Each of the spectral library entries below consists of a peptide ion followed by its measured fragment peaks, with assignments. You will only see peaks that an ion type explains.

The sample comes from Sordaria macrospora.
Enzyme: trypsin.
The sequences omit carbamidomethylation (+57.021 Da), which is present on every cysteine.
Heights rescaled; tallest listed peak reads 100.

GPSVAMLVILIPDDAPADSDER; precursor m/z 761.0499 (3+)
1187.486 100 (y_11)
1090.417 19 (y_10)
981.571 13 (b_10)
975.398 23 (y_9)
963.568 5 (b_10-H2O)
868.499 43 (b_9)
860.376 34 (y_8)
850.494 5 (b_9-H2O)
789.337 95 (y_7)
755.413 22 (b_8)
737.397 8 (b_8-H2O)
692.281 4 (y_6)
656.340 4 (b_7)
506.219 19 (y_4)
399.152 20 (internal PDDA)
395.173 4 (y_7^2+)
328.114 38 (internal PDD)
304.162 47 (y_2)
213.088 13 (internal PD)
185.093 6 (internal PS)
175.119 7 (y_1)
How sure: very strong

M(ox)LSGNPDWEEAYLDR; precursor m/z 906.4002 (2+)
1534.656 3 (y_13-NH3)
1464.644 5 (y_12)
1390.581 2 (y_11-NH3)
1294.576 100 (y_10 13C)
1293.573 86 (y_10)
1196.521 10 (y_9)
1081.495 34 (y_8)
895.415 22 (y_7)
877.400 2 (y_7-H2O)
766.371 19 (y_6)
728.286 2 (internal PDWEEA)
657.255 4 (internal PDWEE)
647.296 2 (y_10^2+)
637.329 17 (y_5)
566.294 12 (y_4)
528.210 3 (internal PDWE)
519.222 14 (b_5)
502.199 6 (b_5-NH3)
501.214 2 (b_5-H2O)
491.229 4 (a_5)
455.225 6 (b_5-CH4SO)
405.181 2 (b_4)
403.229 10 (y_3)
399.164 2 (internal PDW)
387.171 3 (b_4-H2O)
348.158 13 (b_3)
341.184 2 (b_4-CH4SO)
330.147 2 (b_3-H2O)
290.146 6 (y_2)
284.159 5 (b_3-CH4SO)
261.127 43 (b_2)
259.104 6 (internal SGN)
233.132 56 (a_2)
229.118 3 (internal LD)
213.086 4 (internal PD)
197.128 9 (b_2-CH4SO)
185.092 2 (internal PD-CO)
175.119 20 (y_1)
159.092 2 (imm. W)
136.076 2 (imm. Y)
How sure: very strong

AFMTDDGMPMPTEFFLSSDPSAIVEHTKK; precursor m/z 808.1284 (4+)
2133.093 39 (y_19)
1934.962 6 (y_17)
1805.934 9 (y_16)
1658.889 20 (y_15)
1511.811 32 (y_14)
1424.529 4 (b_13)
1398.724 47 (y_13)
1311.688 21 (y_12)
1224.659 12 (y_11)
1181.106 3 (y_21^2+)
1172.584 5 (y_21-NH3^2+)
1109.624 100 (y_10)
1097.415 10 (b_10)
1091.618 7 (y_10-H2O)
1079.401 5 (b_10-H2O)
1058.548 4 (y_19-NH3^2+)
1058.031 3 (y_19-H2O^2+)
1012.581 6 (y_9)
966.354 2 (b_9)
925.551 6 (y_8)
869.315 15 (b_8)
854.509 12 (y_7)
851.301 11 (b_8-H2O)
741.427 15 (y_6)
738.273 6 (b_7)
735.368 6 (internal PTEFFL)
720.266 6 (b_7-H2O)
703.316 4 (internal PMPTEF)
663.245 2 (b_6-H2O)
642.357 12 (y_5)
622.290 5 (internal PTEFF)
556.240 5 (internal PMPTE)
513.313 8 (y_4)
475.220 8 (internal PTEF)
403.181 3 (internal LSSD)
376.255 4 (y_3)
350.151 2 (b_3)
328.150 10 (internal PTE)
310.139 10 (internal PTE-H2O)
295.144 6 (internal FF)
288.082 4 (internal DDG)
275.207 2 (y_2)
267.149 5 (internal FF-CO)
261.159 3 (internal FL)
233.165 5 (internal FL-CO)
How sure: very strong

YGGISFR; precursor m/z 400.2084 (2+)
636.346 40 (y_6)
579.324 19 (y_5)
522.302 4 (y_4)
409.219 16 (y_3)
392.190 3 (y_3-NH3)
322.187 2 (y_2)
305.160 2 (y_2-NH3)
278.113 6 (b_3)
235.107 2 (internal SF)
221.091 12 (b_2)
207.113 2 (internal SF-CO)
193.097 8 (a_2)
175.119 6 (y_1)
158.092 2 (y_1-NH3)
136.075 100 (imm. Y)
120.081 1 (imm. F)
86.097 6 (imm. L/I)
How sure: very strong